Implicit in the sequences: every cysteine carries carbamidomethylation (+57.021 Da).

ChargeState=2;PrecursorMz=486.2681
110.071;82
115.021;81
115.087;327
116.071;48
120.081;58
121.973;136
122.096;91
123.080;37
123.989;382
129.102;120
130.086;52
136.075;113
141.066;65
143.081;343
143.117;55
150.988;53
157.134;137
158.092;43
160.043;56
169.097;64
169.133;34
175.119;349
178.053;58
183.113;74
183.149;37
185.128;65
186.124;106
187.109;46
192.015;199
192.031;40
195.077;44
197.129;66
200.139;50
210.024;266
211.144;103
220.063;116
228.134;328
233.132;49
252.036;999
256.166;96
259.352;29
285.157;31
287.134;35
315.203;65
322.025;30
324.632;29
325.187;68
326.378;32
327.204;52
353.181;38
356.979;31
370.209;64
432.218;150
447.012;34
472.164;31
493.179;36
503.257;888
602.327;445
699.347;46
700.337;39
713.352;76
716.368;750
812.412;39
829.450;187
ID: AALNVAQER
Posterior probability: 0.99
Other possibilities: n/a
Modifications: none | Theoretical neutral mass: 970.5196 Da | Share of listed intensity explained: 51% | Cleavages seen: 6 of 8 | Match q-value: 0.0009 | From protein: Pyruvate kinase (Synpcc7942_0098, Q31S39) | Position in protein: 435-443 | Species: Synechococcus elongatus | Observed mass: 970.522 Da | Residues whose order the peaks leave open: Q7-E8
Marked peaks: 175.12 = y1 +R | 432.22 = y3 +QE | 503.26 = y4 +A | 602.33 = y5 +V | 716.37 = y6 +N | 829.45 = y7 +L | 143.08 = b2 +AA | 256.17 = b3 +L | 370.21 = b4 +N | 158.09 = y1-NH3 | 287.13 = y2-NH3 | 699.35 = y6-NH3 | 353.18 = b4-NH3 | 115.09 = a2 | 157.13 = int(AL-CO) | 185.13 = int(AL) | 200.14 = int(LN-CO) | 228.13 = int(LN) | 285.16 = int(NVA) | 327.20 = int(LNV)

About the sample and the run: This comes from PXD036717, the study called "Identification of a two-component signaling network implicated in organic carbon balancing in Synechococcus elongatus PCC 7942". The sample analysed here came from Synechococcus elongatus PCC 7942 = FACHB-805. Conditions of this sample: strain: PCC 7942; material: cells; genotype: sucrose export strain (CscB-SPS); extract: streptavidin-enriched biotinylated proteins; comparison: ManS-APEX2 bait versus parent strain without fusion. The peptides result from digestion with trypsin. Which instrument? Q Exactive. Fragment peaks have been charge-reduced to 1+ wherever their charge could be determined.